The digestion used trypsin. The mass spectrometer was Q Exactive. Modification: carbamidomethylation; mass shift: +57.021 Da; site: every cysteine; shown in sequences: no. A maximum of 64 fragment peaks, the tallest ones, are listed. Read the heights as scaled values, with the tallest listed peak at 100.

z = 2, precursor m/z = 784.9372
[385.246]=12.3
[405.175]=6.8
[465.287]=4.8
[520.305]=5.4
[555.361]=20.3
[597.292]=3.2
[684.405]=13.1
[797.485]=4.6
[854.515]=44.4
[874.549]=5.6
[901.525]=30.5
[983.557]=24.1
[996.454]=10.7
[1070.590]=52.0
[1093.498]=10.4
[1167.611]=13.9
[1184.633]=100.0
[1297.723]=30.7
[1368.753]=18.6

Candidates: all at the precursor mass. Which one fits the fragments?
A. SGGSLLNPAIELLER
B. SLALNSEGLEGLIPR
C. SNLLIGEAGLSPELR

Choice B (SLALNSEGLEGLIPR). How many b and y ions does each candidate match? 1 for A, 9 for B and 1 for C.

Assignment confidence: confident, 99%
Assigned peaks: 1184.63 = b12, 1070.59 = y10, 854.52 = y8, 983.56 = y9, 555.36 = y5, 1368.75 = y13, 684.41 = y6, 385.25 = b4, 797.49 = y7